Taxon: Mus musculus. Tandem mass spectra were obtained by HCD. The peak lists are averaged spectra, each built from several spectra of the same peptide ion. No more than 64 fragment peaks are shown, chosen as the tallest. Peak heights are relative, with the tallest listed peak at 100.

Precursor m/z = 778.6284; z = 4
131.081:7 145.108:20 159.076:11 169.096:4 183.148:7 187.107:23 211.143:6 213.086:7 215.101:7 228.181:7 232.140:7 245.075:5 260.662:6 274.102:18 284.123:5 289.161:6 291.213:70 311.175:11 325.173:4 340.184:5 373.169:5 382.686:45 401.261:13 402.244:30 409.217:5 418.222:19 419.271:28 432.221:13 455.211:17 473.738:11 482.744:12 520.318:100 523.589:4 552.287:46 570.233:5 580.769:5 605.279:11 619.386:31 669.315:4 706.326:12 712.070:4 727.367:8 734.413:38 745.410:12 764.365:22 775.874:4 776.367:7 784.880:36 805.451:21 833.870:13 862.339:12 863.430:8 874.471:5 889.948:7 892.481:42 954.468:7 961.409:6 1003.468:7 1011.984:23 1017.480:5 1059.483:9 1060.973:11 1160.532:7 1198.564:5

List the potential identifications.
(+144.10)-SGPPS(+79.97)PDVTGC(+57.02)K(+144.10)DPLEDVSADVTQK(+144.10)
Assignment confidence: 0.99

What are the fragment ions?
291.213 → y1
419.271 → y2
520.318 → y3
260.662 → y3²⁺
619.386 → y4
734.413 → y5
805.451 → y6
892.481 → y7
232.140 → b1
289.161 → b2
862.339 → b7
961.409 → b8
833.870 → b13²⁺
1060.973 → b17²⁺
401.261 → y2-H2O
402.244 → y2-NH3
874.471 → y7-H2O
552.287 → b5-H3PO4
764.365 → b7-H3PO4
863.430 → b8-H3PO4
727.367 → b12-H3PO4²⁺
784.880 → b13-H3PO4²⁺
889.948 → b15-H3PO4²⁺
954.468 → b16-H3PO4²⁺
1011.984 → b17-H3PO4²⁺
131.081 → internal TG-CO
159.076 → internal TG
169.096 → internal VS-H2O
183.148 → internal PL-CO
187.107 → internal VS
211.143 → internal PL
213.086 → internal PD
215.101 → internal DV
245.075 → internal ED
274.102 → internal SAD
340.184 → internal PLE
373.169 → internal DVTG
455.211 → internal DPLE
605.279 → internal GC(+57.02)K(+144.10)D
145.108 → cleaved tag

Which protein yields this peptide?
Zinc finger CCCH-type antiviral protein 1 (Zc3hav1, Q3UPF5), residues 269 to 293.

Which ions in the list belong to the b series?
b1, b2, b7, b8, b13 and b17.

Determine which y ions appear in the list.
y1, y2, y3, y4, y5, y6 and y7.